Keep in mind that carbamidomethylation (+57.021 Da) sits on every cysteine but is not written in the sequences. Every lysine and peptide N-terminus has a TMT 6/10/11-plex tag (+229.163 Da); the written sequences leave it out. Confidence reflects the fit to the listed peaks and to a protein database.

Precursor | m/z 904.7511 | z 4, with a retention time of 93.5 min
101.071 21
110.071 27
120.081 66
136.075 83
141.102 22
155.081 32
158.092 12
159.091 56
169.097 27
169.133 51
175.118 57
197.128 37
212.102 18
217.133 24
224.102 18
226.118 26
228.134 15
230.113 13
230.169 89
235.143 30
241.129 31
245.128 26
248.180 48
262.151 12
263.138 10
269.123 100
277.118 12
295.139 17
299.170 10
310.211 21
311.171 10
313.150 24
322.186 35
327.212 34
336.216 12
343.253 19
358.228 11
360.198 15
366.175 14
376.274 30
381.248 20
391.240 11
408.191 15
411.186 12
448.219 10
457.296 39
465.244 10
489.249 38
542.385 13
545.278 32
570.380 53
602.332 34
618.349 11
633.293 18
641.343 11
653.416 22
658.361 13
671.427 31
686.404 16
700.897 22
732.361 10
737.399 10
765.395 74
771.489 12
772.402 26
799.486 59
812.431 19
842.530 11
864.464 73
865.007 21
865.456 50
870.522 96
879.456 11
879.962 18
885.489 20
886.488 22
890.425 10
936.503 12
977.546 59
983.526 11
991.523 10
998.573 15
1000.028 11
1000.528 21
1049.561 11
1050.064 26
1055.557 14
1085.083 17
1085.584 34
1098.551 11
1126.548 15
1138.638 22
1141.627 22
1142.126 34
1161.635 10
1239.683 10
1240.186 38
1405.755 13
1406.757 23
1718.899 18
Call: LGGLTQAPGNPVLAVQINQDKNFAFLEFR, 99%
Mods: only the fixed ones
Calculated monoisotopic mass: 3614.9979 Da
Matched intensity: 46%
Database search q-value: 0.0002
Protein match: Splicing factor U2AF 65 kDa subunit (U2af2, P26369)
Position in protein: 175-203
Taxon: Mus musculus
Order not fixed by the main ion series: P8-N10, P11-V12, Q16-I17, N18-D20, K21-N22, F23-L26
Matched peaks: {"101.071": "imm(Q)", "120.081": "imm(F)", "158.092": "y1-NH3", "175.118": "y1", "226.118": "y3²⁺", "228.134": "internal-GGL", "230.169": "cleaved tag", "269.123": "internal-PGN", "299.170": "internal-AVQ", "310.211": "internal-PVL", "311.171": "internal-NPV", "322.186": "y2", "343.253": "b1", "366.175": "internal-PGNP", "381.248": "internal-PVLA", "457.296": "b3", "465.244": "y7²⁺", "542.385": "a4", "570.380": "b4", "653.416": "b5-H2O", "671.427": "b5", "700.897": "y9²⁺", "765.395": "y6-NH3", "771.489": "a6", "799.486": "b6", "842.530": "a7", "870.522": "b7", "879.456": "y12²⁺", "879.962": "y12²⁺ iso1", "991.523": "y14-NH3²⁺", "1000.028": "y14²⁺", "1000.528": "y14²⁺ iso1", "1049.561": "y15²⁺", "1050.064": "y15²⁺ iso1", "1085.083": "y16²⁺", "1085.584": "y16²⁺ iso1", "1138.638": "b10", "1141.627": "y17²⁺", "1142.126": "y17²⁺ iso1", "1239.683": "y19²⁺"}

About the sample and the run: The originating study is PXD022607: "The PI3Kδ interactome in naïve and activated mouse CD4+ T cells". Source organism: Mus musculus. Affinity purification of biotin-tagged PI3K p110δ from primary mouse CD4+ T cells, compared with control purifications from BirA-only mice, identifies the p110δ interactome. Purifications from unstimulated and TCR-stimulated cells were compared, and the interactome of naïve CD4+ T cells was compared with that of IL-2-expanded T cell blasts. Three independent experiments were TMT10plex-labelled and pooled. Recorded for this sample: material: CD4+ T cell blasts; extract: streptavidin affinity purification; mixed: p110δ-AviTag vs control pull-down, unstimulated vs TCR-stimulated. Peptides were produced with trypsin as the protease. Spectra were acquired by HCD fragmentation; the instrument was Q Exactive Plus.